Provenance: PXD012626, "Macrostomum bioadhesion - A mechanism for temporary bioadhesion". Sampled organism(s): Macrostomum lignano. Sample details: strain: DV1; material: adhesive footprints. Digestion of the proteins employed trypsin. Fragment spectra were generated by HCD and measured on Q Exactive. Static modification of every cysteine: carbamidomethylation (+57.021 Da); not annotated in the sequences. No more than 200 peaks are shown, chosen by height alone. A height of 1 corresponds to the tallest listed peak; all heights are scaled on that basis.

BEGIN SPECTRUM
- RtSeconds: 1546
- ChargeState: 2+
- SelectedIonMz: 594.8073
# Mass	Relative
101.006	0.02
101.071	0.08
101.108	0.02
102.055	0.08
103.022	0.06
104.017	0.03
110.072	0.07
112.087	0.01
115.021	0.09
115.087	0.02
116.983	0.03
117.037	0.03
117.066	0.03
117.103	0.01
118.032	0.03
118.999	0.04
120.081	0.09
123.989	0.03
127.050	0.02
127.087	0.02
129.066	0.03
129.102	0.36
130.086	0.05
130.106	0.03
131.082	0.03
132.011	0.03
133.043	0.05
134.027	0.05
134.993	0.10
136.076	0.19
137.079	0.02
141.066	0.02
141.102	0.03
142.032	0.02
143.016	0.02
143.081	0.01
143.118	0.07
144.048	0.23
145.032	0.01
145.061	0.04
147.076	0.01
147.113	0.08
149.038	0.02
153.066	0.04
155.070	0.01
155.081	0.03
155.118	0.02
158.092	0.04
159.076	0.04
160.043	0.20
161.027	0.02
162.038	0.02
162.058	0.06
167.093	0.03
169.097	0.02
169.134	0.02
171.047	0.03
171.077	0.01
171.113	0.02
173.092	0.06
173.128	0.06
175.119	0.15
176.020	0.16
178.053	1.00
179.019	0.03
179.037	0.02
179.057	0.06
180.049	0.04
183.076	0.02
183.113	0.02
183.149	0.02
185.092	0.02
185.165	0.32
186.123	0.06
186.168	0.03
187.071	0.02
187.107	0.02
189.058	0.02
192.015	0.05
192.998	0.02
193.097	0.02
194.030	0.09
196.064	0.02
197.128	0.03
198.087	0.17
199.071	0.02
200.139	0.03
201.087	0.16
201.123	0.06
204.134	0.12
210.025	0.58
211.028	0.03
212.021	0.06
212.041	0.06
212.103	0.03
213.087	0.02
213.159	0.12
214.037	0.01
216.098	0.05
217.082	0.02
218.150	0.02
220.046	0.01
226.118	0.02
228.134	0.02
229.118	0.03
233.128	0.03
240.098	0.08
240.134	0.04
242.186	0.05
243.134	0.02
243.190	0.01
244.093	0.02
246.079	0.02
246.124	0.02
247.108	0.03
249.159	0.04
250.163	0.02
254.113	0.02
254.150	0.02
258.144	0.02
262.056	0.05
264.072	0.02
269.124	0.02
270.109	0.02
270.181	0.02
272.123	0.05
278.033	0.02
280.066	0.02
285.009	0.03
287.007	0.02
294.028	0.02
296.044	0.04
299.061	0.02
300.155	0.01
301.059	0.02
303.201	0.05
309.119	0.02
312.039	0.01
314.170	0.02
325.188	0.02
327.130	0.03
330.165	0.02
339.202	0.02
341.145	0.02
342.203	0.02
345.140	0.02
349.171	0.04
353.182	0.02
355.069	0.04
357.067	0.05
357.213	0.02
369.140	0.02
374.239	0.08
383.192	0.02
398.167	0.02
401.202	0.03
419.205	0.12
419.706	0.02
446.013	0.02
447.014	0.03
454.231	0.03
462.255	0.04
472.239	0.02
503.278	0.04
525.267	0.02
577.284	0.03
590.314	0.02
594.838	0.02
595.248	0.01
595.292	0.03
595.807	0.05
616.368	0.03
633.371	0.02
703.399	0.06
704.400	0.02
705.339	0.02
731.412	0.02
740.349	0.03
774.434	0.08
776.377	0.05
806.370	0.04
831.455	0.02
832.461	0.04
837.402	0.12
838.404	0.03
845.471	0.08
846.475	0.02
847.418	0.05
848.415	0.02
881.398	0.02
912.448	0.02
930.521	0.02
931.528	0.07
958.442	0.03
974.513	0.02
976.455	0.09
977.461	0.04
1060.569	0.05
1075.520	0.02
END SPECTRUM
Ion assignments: 147.113 y1 +K, 349.171 y3 +SD, 462.255 y4 +L, 590.314 y5 +Q, 705.339 y6 +D, 776.377 y7 +A, 847.418 y8 +A, 976.455 y9 +E, 1075.520 y10 +V, 213.159 b2 +LV, 342.203 b3 +E, 129.102 y1-H2O, 130.086 y1-NH3, 958.442 y9-H2O, 185.165 a2, 101.071 imm Q, 101.108 imm K, 102.055 imm E, 130.106 y1-H2O M+1, 186.168 a2 M+1, 848.415 y8 M+1, 977.461 y9 M+1
Match: LVEAADQLSDK (90%)
Chemical formula: C50H85N13O20
Theoretical neutral mass: 1187.6034 Da
Mass error: -2.8 ppm
Intensity explained: 16%
Observed mass: 1187.600 Da